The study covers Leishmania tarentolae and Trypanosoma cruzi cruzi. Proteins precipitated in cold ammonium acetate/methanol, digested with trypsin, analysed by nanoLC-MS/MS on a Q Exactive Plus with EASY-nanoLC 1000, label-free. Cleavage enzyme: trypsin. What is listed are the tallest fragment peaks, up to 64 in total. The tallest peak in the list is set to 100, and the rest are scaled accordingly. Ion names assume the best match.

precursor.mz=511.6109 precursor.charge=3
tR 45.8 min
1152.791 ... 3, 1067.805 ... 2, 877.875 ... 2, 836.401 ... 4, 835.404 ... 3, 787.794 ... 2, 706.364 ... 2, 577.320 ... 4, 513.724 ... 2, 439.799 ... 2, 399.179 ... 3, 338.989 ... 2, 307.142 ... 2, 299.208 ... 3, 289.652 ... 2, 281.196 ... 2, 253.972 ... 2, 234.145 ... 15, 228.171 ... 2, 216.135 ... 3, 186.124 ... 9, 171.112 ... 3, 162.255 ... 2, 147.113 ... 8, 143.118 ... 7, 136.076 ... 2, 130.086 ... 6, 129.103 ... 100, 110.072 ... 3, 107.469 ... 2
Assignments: 129.103 = y1-H2O, 130.086 = y1-NH3, 147.113 = y1, 216.135 = y2-H2O, 228.171 = b2, 234.145 = y2, 299.208 = int. KGL, 577.320 = y5, 706.364 = y6, 835.404 = y7
Candidates:
- VKGLDGKEETLESK (probable, 90%)
Molecular formula: C65H113N17O25 | Mass error: +1.0 ppm | Matched intensity: 72% | Backbone bonds with an ion: 6 of 13 | Source protein: Dihydrolipoyl dehydrogenase (LtaPh_3235200, A0A640KRD1) | Position in protein: 134-147 | Protein's organism: Leishmania tarentolae